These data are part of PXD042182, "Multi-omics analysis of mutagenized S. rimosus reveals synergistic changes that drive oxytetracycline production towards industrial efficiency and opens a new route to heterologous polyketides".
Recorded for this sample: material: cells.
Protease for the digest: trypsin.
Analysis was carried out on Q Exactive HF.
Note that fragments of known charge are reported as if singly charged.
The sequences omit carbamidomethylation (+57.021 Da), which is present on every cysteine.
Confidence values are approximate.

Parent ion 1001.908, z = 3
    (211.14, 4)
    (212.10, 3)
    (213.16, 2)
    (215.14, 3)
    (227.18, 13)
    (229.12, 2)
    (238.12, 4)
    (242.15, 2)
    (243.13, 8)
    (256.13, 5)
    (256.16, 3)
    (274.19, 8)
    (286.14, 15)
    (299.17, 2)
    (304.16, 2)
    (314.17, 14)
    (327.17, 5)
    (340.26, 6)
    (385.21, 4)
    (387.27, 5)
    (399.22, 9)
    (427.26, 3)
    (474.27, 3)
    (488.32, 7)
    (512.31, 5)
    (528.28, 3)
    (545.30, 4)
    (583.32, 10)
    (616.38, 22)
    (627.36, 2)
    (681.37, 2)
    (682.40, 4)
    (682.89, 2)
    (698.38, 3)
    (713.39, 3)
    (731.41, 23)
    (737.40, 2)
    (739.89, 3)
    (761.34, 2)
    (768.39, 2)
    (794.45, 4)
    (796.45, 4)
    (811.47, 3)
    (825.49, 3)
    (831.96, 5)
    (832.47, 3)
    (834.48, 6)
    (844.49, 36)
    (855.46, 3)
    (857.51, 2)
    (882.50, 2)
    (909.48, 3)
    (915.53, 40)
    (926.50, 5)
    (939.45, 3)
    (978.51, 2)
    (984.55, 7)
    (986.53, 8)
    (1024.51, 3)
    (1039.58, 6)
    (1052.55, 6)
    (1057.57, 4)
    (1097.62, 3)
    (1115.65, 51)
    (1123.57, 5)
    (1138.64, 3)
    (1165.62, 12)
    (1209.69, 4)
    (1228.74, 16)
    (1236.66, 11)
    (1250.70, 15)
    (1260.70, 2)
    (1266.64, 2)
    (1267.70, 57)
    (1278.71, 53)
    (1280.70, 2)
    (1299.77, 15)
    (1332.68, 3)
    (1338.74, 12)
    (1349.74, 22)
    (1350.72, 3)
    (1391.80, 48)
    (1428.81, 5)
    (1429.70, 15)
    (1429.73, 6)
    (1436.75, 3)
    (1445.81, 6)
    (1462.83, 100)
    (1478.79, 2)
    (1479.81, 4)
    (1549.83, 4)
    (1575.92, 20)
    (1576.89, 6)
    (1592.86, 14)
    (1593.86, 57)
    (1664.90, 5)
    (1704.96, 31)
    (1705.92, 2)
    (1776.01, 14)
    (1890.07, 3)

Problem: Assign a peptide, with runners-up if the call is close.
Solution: ILLVDDRPENLLALEAILSALDQTLVR, 0.99

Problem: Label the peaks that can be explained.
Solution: {"y2 +VR": 274.19, "y3 +L": 387.27, "y4 +T": 488.32, "y5 +Q": 616.38, "y6 +D": 731.41, "y7 +L": 844.49, "y8 +A": 915.53, "y10 +LS": 1115.65, "y11 +I": 1228.74, "y12 +A": 1299.77, "y13 +E": 1428.81, "b2 +IL": 227.18, "b3 +L": 340.26, "b7": 825.49, "b10 +PEN": 1165.62, "b10++": 583.32, "b11 +L": 1278.71, "b12 +L": 1391.80, "b13 +A": 1462.83, "b14 +L": 1575.92, "b15 +E": 1704.96, "b16 +A": 1776.01, "y6-H2O": 713.39, "y9-H2O": 984.55, "y10-H2O": 1097.62, "b11-H2O": 1260.70, "internal-LV": 213.16, "internal-TL": 215.14, "internal-LD": 229.12, "internal-LE": 243.13, "internal-ALE": 314.17, "internal-ALEA": 385.21, "internal-LALE": 427.26}

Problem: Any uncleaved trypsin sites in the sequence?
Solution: No.

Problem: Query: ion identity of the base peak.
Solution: The ion b13 gives the peak at m/z 1462.83; it corresponds to the first 13 residues (ILLVDDRPENLLA), charge 1+.

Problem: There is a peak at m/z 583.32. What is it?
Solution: m/z 583.32 corresponds to b10++, i.e. the first 10 residues (ILLVDDRPEN), charge 2+.